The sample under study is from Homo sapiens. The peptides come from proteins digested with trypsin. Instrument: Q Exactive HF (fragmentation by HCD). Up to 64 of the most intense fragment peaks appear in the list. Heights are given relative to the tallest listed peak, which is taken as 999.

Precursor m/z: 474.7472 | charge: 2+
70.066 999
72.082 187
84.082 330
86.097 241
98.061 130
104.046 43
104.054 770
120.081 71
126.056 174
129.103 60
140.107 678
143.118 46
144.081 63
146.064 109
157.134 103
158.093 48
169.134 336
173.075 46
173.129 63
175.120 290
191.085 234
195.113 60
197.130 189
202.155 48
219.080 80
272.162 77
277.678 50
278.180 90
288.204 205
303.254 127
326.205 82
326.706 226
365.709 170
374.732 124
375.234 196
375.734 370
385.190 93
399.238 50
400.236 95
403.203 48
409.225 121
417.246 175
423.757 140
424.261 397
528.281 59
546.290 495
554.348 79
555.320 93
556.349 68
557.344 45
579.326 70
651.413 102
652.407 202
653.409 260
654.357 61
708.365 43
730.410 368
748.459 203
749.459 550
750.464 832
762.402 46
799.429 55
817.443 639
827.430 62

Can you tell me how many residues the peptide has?
7 residues long.

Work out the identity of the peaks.
ion	m/z
L/I immonium	86.097
M immonium	104.054
y1-NH3	158.093
y1	175.120
a2	191.085
b2	219.080
y2	288.204
y5(2+)	365.709
b3-H2O	385.190
y3-H2O	399.238
b3	403.203
y6(2+)	409.225
y3	417.246
y4-H2O	528.281
y4	546.290
y5	730.410
y6-H2O	799.429
y6	817.443

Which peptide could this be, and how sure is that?
MSK[+56.0262]EELR
Assignment confidence: high
Also possible: none

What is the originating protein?
3'-5' exoribonuclease 1 (ERI1, Q8IV48), residues 79 to 85.

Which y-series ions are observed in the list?
y1, y2, y3, y4, y5 and y6.

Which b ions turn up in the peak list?
b2 and b3.

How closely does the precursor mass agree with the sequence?
The deviation from the calculated m/z of 474.7446 is +5.5 ppm.